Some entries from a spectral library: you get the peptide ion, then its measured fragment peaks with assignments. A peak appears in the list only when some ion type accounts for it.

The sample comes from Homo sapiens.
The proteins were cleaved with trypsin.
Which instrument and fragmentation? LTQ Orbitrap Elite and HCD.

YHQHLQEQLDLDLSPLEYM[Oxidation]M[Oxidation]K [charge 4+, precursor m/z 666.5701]
(129.103;34.2) (y1-H2O)
(136.076;43.8) (immonium Y)
(173.129;22.3) (int LS-CO)
(183.150;61.7) (int PL-CO)
(201.124;56.9) (int LS)
(211.145;28.9) (int PL)
(229.119;37.6) (int LD)
(294.149;16.7) (y2)
(301.130;49.1) (b2)
(340.187;17.4) (int PLE)
(377.186;21.7) (y3-CH4SO)
(404.200;18.4) (b6 2+)
(440.218;36.0) (y7-CH4SO 2+)
(468.721;17.3) (b7 2+)
(472.218;46.9) (y7 2+)
(532.750;71.7) (b8 2+)
(540.251;34.6) (y4-CH4SO)
(566.246;20.3) (b4)
(589.292;31.1) (b9 2+)
(604.246;19.2) (y4)
(638.295;27.4) (b10-NH3 2+)
(646.806;100.0) (b10 2+)
(669.292;43.3) (y5-CH4SO)
(679.334;29.9) (b5)
(733.286;36.8) (y5)
(760.863;35.4) (b12 2+)
(782.378;32.2) (y6-CH4SO)
(807.394;31.9) (b6)
(846.376;22.1) (y6)
(879.430;50.1) (y7-CH4SO)
(936.433;25.8) (b7)
(943.426;34.4) (y7)
(1064.494;22.3) (b8)
Conf.: secure, 99%

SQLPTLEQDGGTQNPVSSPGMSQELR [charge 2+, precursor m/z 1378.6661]
(171.113;8.9) (int PT-CO)
(175.120;32.0) (y1)
(181.098;22.5) (int PT-H2O)
(199.072;6.6) (b2-NH3)
(199.108;18.4) (int PT)
(216.099;97.8) (b2)
(243.135;7.9) (int LE)
(284.161;7.3) (int PVS)
(288.204;31.9) (y2)
(294.182;28.0) (int LPT-H2O)
(311.172;7.1) (b3-H2O)
(312.192;20.7) (int LPT)
(329.183;26.4) (b3)
(417.247;10.4) (y3)
(441.235;29.6) (int PTLE)
(509.274;6.7) (b5-H2O)
(527.285;6.4) (b5)
(545.305;9.4) (y4)
(622.359;6.4) (b6-H2O)
(632.338;23.7) (y5)
(640.370;5.8) (b6)
(684.325;22.7) (int PTLEQD)
(763.380;5.9) (y6)
(820.400;8.4) (y7)
(900.427;7.8) (y8-NH3)
(917.452;100.0) (y8)
(1004.485;39.7) (y9)
(1091.517;47.1) (y10)
(1287.639;61.0) (y12)
(1401.682;17.9) (y13)
(1529.740;6.1) (y14)
(1744.831;15.6) (y17)
(1859.860;7.4) (y18)
(1987.927;5.6) (y19)
(2116.954;6.0) (y20)
Conf.: secure, 99%